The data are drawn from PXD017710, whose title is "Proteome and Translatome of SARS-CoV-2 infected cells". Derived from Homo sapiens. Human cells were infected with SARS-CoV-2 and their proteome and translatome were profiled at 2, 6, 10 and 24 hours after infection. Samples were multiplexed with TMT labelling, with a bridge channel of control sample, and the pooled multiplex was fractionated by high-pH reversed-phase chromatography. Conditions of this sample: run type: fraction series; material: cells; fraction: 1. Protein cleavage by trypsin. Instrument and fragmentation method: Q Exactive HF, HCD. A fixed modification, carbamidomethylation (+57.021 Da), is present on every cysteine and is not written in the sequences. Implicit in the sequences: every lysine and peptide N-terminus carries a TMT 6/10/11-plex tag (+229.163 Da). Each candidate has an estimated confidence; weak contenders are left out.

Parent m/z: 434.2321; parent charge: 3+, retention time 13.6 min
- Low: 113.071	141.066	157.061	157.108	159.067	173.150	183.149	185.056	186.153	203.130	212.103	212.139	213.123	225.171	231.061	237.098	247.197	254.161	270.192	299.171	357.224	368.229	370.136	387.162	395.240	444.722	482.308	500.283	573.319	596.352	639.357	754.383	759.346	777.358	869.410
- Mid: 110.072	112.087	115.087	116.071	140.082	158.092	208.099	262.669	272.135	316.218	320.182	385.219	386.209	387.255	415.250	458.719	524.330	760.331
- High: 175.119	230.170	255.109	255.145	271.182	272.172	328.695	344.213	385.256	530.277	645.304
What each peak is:
| m/z | ion |
|---|---|
| 112.087 | Imm-R-NH3 |
| 157.108 | y1-H2O |
| 158.092 | y1-NH3 |
| 175.119 | y1 |
| 230.170 | intact tag |
| 231.061 | internal DD |
| 254.161 | y2-H2O |
| 255.145 | y2-NH3 |
| 262.669 | y4-NH3^2 |
| 270.192 | internal RI |
| 271.182 | y4^2 |
| 272.135 | internal DR |
| 272.172 | y2 |
| 316.218 | a1 |
| 320.182 | y5-NH3^2 |
| 328.695 | y5^2 |
| 344.213 | b1 |
| 368.229 | y3-NH3 |
| 385.219 | internal DRI |
| 385.256 | y3 |
| 386.209 | y6^2 |
| 387.162 | internal DDR |
| 387.255 | a2 |
| 415.250 | b2 |
| 458.719 | b6^2 |
| 524.330 | y4-NH3 |
| 530.277 | b3 |
| 639.357 | y5-NH3 |
| 645.304 | b4 |
| 754.383 | y6-NH3 |
| 760.331 | b5 |
| 869.410 | y7-NH3 |
Call: NADDDRIPR
Assignment confidence: high, 99%
Next best: none
Molecular formula: C50[13C]4H90N17[15N]O19
Calculated mass: 1299.6734 Da
Error: +0.8 ppm
Bond coverage: 8 of 8
From protein: Eukaryotic translation initiation factor 3 subunit A (EIF3A, Q14152)
Location: 1122-1130
Precursor neutral mass: 1299.674 Da
Stretches of unproven order: none